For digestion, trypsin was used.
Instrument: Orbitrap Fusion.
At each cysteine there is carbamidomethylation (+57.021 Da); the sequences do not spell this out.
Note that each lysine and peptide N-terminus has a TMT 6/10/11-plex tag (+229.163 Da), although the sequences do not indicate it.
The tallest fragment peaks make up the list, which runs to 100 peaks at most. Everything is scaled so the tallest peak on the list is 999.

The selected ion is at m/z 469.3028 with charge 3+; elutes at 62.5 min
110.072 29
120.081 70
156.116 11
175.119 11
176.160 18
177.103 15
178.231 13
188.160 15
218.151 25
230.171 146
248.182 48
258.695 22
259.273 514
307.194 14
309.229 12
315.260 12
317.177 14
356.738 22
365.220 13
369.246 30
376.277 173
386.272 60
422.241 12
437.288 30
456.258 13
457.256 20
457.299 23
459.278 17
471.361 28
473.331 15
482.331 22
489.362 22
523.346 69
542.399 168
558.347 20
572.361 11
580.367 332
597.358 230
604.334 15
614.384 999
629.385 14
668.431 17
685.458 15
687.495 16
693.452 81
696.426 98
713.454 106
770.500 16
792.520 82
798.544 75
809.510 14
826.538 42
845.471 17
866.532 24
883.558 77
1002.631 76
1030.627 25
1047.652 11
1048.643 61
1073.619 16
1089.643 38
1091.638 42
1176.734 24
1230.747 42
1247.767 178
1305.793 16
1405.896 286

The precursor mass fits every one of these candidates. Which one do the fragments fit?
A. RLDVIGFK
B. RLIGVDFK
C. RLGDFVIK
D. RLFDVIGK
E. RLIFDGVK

A fits best. b and y ions that find a matching peak: 11 for A, 5 for B, 5 for C, 3 for D and 3 for E.

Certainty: confident
Peak annotations: 120.081 immonium F, 230.171 whole tag, 376.277 y1+, 386.272 b1+, 471.361 a2+, 482.331 b2-NH3+, 523.346 y2+, 580.367 y3+, 597.358 b3-NH3+, 614.384 b3+, 685.458 a4+, 693.452 y4+, 696.426 b4-NH3+, 713.454 b4+, 792.520 y5+, 798.544 a5+, 809.510 b5-NH3+, 826.538 b5+, 866.532 b6-NH3+, 883.558 b6+, 1002.631 y7-H2O+, 1030.627 b7+, 1405.896 p+